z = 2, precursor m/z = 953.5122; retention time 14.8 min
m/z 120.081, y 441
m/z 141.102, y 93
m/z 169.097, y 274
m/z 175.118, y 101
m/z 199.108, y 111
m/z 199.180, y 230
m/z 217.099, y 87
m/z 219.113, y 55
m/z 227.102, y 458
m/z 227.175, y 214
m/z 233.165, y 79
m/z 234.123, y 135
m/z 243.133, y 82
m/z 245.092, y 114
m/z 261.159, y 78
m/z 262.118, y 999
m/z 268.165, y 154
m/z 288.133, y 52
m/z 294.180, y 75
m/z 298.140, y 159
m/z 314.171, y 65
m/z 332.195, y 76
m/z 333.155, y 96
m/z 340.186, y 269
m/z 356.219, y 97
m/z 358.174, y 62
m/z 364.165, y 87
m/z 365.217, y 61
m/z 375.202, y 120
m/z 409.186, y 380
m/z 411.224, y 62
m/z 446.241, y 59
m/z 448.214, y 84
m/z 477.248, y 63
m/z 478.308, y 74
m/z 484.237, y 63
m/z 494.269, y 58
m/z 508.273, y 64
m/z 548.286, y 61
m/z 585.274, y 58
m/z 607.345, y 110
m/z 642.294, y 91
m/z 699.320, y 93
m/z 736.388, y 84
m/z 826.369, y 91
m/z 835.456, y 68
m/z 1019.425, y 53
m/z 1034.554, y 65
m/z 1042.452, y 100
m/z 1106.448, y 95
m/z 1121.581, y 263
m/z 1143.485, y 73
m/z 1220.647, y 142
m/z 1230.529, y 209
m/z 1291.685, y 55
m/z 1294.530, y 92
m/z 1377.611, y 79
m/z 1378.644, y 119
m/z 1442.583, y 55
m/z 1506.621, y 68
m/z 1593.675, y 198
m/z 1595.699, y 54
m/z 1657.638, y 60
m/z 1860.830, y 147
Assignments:
y2 294.180
y3 365.217
y4 478.308
y5 607.345
y6 736.388
y7 835.456
y9 1034.554
y10 1121.581
y11 1220.647
y12 1291.685
b2 227.175
b3 356.219
a2 199.180
int. LEA 314.171
int. LAF 332.195
F immonium 120.081
Sequences that fit:
#1 LLEATSAVSAQVEELAFK | high
Modifications: none
Precursor mass error: +0.2 ppm
Matched intensity: 25%
Bonds covered: 12 of 17
Measured neutral mass: 1905.010 Da
Order not fixed by the main ion series: A4-S6, A10-Q11, F17-K18

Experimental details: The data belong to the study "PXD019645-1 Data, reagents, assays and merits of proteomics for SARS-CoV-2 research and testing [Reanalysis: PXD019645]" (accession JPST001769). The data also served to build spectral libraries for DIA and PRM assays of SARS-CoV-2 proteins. The digest was prepared with trypsin. The data come from Orbitrap Fusion Lumos.